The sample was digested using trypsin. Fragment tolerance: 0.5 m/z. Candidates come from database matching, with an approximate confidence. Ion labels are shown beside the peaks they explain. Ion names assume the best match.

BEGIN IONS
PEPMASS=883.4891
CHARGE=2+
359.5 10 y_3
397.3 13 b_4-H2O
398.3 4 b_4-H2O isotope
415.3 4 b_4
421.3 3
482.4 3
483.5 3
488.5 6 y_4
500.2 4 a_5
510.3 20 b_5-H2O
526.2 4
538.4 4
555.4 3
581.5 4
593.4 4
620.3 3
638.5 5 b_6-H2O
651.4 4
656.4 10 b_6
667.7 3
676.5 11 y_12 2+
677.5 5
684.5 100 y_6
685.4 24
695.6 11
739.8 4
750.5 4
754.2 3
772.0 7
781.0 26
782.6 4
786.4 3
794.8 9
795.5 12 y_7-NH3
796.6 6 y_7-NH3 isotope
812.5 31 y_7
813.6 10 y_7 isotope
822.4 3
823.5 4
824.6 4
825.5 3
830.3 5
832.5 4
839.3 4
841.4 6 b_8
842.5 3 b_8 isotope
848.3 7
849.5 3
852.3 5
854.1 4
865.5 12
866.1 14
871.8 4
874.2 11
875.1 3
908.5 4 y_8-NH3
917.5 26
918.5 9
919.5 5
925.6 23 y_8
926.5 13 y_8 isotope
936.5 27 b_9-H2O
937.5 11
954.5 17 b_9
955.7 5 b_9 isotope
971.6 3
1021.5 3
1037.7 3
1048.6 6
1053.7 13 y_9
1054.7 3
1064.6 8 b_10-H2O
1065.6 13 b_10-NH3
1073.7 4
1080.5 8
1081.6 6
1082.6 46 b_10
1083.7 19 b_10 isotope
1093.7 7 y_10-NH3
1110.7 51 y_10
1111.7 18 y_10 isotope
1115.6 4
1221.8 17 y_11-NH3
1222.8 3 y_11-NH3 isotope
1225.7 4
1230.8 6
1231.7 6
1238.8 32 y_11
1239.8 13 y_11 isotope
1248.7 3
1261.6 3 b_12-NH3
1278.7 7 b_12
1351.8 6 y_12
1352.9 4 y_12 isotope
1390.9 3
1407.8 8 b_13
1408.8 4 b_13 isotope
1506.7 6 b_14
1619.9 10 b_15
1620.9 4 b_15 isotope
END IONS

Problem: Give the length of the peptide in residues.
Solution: It has 16 residues.

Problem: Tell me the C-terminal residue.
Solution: K, lysine.

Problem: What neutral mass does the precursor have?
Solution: By the relation M = (m/z − 1.00728) × 2, M is 1764.964 Da.

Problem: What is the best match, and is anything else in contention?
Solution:
- EGVEIQGQLQPVEVIK (very high)